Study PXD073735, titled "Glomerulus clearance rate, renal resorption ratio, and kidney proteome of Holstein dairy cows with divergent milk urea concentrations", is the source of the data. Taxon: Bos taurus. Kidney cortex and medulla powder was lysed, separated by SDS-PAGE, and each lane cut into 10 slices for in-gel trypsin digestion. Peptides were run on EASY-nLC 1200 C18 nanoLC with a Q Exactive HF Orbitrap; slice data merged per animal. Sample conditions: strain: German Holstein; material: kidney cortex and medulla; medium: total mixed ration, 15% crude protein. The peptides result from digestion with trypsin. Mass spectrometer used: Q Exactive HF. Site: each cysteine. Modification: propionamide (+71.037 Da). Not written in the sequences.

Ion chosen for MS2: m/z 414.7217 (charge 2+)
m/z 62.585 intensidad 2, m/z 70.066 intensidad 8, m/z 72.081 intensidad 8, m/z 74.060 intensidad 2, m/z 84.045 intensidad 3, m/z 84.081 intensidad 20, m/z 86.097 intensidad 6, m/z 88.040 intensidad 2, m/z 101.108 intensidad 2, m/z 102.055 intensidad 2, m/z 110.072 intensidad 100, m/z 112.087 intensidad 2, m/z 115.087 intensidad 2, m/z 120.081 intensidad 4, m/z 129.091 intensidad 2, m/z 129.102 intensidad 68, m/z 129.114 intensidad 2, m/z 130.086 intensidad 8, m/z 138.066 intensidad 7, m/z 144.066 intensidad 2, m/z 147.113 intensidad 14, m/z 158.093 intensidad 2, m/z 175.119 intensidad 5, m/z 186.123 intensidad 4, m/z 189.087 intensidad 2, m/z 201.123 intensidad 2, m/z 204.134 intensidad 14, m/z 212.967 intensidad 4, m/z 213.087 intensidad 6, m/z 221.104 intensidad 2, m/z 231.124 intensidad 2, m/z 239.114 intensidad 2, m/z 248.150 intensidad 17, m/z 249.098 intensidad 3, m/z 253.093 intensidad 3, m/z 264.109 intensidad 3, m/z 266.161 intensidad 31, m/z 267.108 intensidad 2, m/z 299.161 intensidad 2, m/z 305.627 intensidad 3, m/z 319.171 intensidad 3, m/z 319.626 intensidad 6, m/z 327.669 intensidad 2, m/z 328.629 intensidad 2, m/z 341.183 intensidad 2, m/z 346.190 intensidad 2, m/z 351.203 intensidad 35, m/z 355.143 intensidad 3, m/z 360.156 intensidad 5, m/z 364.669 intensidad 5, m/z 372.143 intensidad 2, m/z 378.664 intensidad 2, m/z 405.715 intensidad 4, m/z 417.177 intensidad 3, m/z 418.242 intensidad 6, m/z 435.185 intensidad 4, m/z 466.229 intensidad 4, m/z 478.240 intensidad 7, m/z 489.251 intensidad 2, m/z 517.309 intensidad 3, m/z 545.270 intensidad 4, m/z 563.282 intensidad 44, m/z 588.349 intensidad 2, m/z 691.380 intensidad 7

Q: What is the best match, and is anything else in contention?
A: HKPDFGK
Assignment confidence: secure

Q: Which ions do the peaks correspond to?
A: 70.066 [Imm-P] | 84.081 [Imm-K-NH3] | 88.040 [Imm-D] | 101.108 [Imm-K] | 110.072 [Imm-H] | 120.081 [Imm-F] | 129.102 [y1-H2O] | 130.086 [y1-NH3] | 147.113 [y1] | 186.123 [y2-H2O] | 204.134 [y2] | 213.087 [internal-PD] | 248.150 [b2-H2O] | 266.161 [b2] | 341.183 [internal-KPD] | 346.190 [y6++] | 351.203 [y3] | 360.156 [internal-PDF] | 405.715 [prec-H2O++] | 417.177 [internal-PDFG] | 466.229 [y4] | 478.240 [b4] | 545.270 [y5-H2O] | 563.282 [y5] | 691.380 [y6]

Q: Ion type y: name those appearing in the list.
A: y1, y2, y3, y4, y5 and y6.

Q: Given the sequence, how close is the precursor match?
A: With a calculated m/z of 414.7218, the error comes to -0.2 ppm.